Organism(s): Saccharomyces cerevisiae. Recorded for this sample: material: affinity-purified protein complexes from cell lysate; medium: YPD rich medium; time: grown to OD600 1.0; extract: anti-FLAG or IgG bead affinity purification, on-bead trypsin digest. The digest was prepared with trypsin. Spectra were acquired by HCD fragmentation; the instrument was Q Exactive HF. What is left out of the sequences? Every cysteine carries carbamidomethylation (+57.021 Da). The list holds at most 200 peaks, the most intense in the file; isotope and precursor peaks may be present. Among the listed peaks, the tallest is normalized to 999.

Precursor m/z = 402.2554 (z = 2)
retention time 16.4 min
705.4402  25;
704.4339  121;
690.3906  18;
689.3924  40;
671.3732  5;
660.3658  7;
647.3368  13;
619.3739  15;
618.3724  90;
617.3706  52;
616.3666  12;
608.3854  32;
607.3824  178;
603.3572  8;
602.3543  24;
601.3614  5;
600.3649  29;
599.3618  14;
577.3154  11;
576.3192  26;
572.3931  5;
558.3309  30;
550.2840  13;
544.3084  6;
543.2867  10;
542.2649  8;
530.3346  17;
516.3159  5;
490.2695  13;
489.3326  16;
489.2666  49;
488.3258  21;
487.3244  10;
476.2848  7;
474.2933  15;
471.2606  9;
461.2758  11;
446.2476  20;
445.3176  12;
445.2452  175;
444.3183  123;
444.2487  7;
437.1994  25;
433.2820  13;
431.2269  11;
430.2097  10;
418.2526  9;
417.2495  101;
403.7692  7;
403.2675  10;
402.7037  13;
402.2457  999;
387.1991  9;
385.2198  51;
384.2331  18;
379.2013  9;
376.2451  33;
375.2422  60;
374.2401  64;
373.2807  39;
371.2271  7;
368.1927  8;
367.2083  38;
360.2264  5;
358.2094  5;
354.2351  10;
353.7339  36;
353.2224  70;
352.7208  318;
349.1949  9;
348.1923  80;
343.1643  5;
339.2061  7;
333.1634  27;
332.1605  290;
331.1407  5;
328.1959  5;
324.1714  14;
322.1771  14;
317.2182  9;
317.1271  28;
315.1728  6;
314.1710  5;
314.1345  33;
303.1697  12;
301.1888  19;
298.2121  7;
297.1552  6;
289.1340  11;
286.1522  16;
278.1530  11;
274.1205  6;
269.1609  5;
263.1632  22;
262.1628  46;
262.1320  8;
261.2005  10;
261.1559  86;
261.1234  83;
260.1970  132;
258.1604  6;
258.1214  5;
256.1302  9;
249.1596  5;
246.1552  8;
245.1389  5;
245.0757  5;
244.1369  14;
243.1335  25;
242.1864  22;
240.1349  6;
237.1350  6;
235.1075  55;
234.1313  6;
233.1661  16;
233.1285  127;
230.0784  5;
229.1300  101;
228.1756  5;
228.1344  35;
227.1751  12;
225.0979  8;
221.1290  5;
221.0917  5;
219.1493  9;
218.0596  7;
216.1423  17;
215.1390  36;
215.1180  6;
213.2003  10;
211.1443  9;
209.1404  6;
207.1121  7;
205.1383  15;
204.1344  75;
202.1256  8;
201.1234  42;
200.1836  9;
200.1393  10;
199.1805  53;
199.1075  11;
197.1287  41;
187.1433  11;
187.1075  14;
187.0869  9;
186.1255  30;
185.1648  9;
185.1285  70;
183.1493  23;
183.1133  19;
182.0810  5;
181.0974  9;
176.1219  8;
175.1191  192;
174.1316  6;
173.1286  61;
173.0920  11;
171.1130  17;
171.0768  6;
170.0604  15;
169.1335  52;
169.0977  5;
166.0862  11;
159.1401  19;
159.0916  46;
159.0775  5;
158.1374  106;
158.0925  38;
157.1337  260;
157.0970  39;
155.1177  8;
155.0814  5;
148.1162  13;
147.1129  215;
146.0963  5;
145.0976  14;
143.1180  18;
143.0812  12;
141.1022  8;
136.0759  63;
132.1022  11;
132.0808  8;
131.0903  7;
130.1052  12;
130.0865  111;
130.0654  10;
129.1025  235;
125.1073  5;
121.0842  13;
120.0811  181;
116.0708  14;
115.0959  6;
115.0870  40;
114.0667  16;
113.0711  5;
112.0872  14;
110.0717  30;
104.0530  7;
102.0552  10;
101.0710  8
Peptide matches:
- VPYAIIK (prob. 0.99)
Mods: none; Formula: C40H66N8O9; Monoisotopic mass: 802.4953 Da; Precursor error: +1.2 ppm; Bond coverage: 6 of 6; From protein: Large ribosomal subunit protein eL8B (RPL8B, P29453); Protein positions: 175-181; Organism: Saccharomyces cerevisiae; Neutral mass: 802.496 Da; Cleavage: one end was not made by the enzyme; Order taken from the database: none
Labelled peaks: 352.7208 [y6^2+] | 332.1605 [int. PYA] | 129.1025 [y1-H2O] | 147.1129 [y1] | 607.3824 [y5] | 445.2452 [int. PYAI] | 260.1970 [y2] | 444.3183 [y4] | 704.4339 [y6] | 130.0865 [y1-NH3] | 348.1923 [int. YAI] | 353.2224 [y6^2+ isotope] | 136.0759 [immonium Y] | 169.1335 [a2] | 197.1287 [b2] | 373.2807 [y3] | 608.3854 [y5 isotope] | 558.3309 [int. PYAII] | 333.1634 [int. PYA isotope] | 705.4402 [y6 isotope] | 242.1864 [y2-H2O] | 446.2476 [int. PYAI isotope] | 148.1162 [y1 isotope] | 130.1052 [y1-H2O isotope] | 445.3176 [y4 isotope] | 461.2758 [int. YAII] | 431.2269 [b4] | 261.2005 [y2 isotope] | 349.1949 [int. YAI isotope] | 131.0903 [y1-NH3 isotope] | 298.2121 [int. AII] | 544.3084 [b5] | 516.3159 [a5]